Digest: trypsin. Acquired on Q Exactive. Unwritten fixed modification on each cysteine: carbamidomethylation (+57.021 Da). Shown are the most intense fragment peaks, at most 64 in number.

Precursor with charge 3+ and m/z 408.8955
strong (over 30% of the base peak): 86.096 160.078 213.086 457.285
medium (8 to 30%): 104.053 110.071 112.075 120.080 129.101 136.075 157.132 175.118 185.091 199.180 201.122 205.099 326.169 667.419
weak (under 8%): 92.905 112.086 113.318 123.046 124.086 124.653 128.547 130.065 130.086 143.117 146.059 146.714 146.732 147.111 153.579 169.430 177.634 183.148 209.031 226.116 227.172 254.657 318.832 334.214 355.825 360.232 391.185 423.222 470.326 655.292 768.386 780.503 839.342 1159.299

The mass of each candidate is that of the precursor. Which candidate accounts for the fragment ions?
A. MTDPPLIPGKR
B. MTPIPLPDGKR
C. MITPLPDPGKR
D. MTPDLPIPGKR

Candidate D. Matches among the b and y ions: 5 for A, 2 for B, 4 for C and 7 for D.

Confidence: 99%
Matched peaks:
86.096: immonium L/I
104.053: immonium M
112.086: immonium R-NH3
175.118: y1
205.099: a2
326.169: int(PDL)
334.214: y6++
360.232: y3
423.222: int(PDLP)
457.285: y4
667.419: y6
768.386: b7
780.503: y7